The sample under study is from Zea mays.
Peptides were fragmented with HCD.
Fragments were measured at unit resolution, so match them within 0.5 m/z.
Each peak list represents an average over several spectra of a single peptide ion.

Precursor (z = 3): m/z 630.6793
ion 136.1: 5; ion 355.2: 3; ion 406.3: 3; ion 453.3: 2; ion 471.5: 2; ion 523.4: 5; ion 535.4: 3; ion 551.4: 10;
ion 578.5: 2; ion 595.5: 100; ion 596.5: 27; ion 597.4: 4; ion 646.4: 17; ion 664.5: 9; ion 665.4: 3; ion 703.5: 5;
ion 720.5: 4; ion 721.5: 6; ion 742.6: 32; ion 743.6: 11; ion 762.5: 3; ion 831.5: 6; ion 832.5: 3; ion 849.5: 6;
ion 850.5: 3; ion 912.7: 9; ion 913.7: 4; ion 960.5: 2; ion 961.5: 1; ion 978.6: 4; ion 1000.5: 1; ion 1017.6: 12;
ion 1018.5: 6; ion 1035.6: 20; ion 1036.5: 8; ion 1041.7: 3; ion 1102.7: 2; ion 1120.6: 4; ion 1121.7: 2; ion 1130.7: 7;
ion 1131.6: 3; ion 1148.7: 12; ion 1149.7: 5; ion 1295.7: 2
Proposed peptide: EAGGHVIGQEGLFPLLPR - 90%
Modifications: none
Chemical formula: C86H136N24O24
Calculated monoisotopic mass: 1889.0159 Da
Share of listed intensity explained: 87%
Backbone bonds with an ion: 8 of 17
Order taken from the database: E1-V6, P14-R18
Fragment assignments: a6 at 523.4, b6 at 551.4, y5-17 at 578.5, y5 at 595.5, y5 13C at 596.5, b7-18 at 646.4, b7 at 664.5, b7 13C at 665.4, b8-18 at 703.5, b8 at 721.5, y6 at 742.6, y6 13C at 743.6, b9-18 at 831.5, b9 at 849.5, b9 13C at 850.5, y8 at 912.7, y8 13C at 913.7, b10-18 at 960.5, b10 at 978.6, b11-18 at 1017.6, b11 at 1035.6, b11 13C at 1036.5, y9 at 1041.7, b12-18 at 1130.7, b12 at 1148.7, b12 13C at 1149.7, b13 at 1295.7